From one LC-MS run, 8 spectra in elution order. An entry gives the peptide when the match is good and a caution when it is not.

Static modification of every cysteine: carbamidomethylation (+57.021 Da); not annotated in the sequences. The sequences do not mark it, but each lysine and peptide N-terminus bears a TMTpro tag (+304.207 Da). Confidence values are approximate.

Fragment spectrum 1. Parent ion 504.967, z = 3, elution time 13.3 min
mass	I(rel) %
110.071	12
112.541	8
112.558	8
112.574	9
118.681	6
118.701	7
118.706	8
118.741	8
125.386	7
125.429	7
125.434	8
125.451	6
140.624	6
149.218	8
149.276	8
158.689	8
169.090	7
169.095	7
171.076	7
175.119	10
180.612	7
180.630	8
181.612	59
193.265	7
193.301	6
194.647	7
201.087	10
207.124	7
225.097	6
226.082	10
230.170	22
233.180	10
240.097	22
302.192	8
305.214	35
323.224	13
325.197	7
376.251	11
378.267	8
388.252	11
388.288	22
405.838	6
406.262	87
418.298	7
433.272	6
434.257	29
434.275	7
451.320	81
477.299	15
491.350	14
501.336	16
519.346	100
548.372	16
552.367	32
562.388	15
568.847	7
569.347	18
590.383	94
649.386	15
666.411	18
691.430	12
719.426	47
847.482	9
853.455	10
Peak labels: internal-AE = 201.087 | whole tag = 305.214 | y3-NH3^2 = 325.197 | a1 = 378.267 | b1 = 406.262 | y1 = 451.320 | a2 = 491.350 | b2-H2O = 501.336 | b2 = 519.346 | y2 = 552.367 | a3 = 562.388 | b3 = 590.383 | y3-NH3 = 649.386 | y3 = 666.411 | a4 = 691.430 | b4 = 719.426 | b5 = 847.482
Candidate peptides:
1. TLAEQNTK | 0.95

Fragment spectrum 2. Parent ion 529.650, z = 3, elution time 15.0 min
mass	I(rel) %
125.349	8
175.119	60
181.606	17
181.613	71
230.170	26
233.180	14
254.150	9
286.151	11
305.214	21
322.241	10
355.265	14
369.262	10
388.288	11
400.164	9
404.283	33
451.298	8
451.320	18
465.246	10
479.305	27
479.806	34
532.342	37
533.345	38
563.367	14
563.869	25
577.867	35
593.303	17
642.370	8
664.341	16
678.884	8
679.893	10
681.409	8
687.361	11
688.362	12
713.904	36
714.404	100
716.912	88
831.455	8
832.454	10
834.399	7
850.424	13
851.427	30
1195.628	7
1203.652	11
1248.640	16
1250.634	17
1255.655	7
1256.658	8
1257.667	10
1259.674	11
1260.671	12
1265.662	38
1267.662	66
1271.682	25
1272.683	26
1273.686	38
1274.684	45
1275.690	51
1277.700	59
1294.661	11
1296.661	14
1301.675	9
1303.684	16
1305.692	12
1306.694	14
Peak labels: y1 = 175.119 | y2-NH3 = 286.151 | whole tag = 305.214 | b1^2 = 369.262 | b3^2 = 479.305 | y6 = 687.361 | y7 = 850.424
Candidate peptides:
1. KYGPVMQR | 0.60

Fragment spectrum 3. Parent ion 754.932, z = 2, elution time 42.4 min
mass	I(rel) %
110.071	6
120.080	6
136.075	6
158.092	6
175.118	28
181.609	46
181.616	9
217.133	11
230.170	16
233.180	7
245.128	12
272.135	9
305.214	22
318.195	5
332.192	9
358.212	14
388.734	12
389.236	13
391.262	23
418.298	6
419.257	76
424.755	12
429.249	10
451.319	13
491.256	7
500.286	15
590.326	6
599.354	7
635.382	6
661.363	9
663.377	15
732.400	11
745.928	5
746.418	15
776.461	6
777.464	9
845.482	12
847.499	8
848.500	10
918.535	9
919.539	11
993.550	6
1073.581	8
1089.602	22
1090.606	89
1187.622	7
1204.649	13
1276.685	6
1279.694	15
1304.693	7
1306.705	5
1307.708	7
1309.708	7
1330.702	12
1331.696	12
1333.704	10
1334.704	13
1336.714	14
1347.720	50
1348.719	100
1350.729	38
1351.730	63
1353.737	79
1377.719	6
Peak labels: no ion series assigned
Candidate peptides: no reliable match
Seems to contain ions of: NPFLAAVTTNR, charge 2, m/z 754.43; its peaks: y1 = 175.118 | y4 = 491.256 | y5 = 590.326 | y6 = 661.363 | b3 = 663.377 | y7 = 732.400 | b4 = 776.461 | y8 = 845.482 | b5 = 847.499 | b6 = 918.535 | y10 = 1089.602

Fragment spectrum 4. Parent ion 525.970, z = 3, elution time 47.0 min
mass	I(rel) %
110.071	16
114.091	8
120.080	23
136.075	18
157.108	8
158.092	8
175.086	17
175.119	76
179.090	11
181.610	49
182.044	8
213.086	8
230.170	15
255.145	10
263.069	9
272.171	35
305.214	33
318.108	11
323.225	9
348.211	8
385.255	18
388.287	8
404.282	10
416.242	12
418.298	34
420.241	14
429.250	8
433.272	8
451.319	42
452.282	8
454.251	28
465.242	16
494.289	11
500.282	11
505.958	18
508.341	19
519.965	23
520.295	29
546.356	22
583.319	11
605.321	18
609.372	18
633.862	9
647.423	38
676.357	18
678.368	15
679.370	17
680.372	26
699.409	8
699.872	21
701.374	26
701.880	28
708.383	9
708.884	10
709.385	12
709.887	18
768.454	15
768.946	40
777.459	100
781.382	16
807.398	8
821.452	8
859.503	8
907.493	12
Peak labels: no ion series assigned
Candidate peptides: no reliable match

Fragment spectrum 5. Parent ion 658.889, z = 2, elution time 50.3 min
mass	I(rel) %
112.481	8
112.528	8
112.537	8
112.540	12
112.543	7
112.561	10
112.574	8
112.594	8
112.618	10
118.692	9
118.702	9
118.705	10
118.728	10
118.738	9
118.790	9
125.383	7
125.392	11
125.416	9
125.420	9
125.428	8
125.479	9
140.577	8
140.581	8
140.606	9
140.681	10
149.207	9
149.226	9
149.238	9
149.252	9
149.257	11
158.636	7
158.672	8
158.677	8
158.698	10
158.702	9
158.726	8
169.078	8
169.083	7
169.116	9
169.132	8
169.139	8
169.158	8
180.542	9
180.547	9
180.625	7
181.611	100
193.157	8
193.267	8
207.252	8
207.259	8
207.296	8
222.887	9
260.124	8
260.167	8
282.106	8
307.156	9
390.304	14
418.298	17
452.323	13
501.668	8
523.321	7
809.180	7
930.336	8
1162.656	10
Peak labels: no ion series assigned
Candidate peptides: no peptide assigned

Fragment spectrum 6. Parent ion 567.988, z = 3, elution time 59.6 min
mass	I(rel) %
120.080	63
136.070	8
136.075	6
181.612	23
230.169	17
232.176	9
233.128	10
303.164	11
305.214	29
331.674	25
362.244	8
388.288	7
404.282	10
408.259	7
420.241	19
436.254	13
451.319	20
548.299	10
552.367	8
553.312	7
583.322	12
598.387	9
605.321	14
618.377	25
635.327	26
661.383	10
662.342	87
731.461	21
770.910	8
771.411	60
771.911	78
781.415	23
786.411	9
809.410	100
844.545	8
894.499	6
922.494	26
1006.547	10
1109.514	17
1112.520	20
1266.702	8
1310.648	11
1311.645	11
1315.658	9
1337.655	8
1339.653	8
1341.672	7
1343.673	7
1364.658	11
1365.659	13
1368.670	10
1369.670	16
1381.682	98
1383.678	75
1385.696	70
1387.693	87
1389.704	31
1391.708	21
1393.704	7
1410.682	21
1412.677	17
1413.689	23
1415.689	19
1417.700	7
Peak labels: no ion series assigned
Candidate peptides: none found

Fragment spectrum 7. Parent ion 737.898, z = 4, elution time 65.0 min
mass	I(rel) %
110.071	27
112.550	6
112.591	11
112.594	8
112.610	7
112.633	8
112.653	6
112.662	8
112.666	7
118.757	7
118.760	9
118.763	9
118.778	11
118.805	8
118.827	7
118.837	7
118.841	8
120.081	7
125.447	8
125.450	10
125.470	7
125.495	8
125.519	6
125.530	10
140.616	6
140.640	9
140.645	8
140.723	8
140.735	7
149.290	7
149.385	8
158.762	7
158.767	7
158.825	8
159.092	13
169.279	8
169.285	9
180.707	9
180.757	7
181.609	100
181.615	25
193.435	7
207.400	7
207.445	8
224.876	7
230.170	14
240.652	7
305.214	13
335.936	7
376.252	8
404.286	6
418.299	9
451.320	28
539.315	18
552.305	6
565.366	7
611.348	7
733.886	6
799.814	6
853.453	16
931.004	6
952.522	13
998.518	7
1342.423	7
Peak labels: no ion series assigned
Candidate peptides: no confident match

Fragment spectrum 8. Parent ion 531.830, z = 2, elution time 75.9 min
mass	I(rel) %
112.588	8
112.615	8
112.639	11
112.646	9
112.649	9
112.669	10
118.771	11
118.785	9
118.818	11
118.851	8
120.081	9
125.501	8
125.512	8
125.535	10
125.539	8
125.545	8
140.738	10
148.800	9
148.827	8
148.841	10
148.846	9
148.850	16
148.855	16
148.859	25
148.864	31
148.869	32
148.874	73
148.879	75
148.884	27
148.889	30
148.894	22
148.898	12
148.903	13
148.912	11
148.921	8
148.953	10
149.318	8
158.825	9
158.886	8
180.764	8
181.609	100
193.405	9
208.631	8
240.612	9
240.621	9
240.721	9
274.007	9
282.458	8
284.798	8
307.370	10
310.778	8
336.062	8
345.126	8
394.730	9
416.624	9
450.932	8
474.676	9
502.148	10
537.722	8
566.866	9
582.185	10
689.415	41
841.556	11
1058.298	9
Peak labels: no ion series assigned
Candidate peptides: unidentified

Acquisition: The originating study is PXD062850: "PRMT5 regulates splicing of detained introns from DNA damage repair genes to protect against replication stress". organism=Homo sapiens. The proteins underwent trypsin digestion. Spectra were recorded on Orbitrap Eclipse using HCD fragmentation.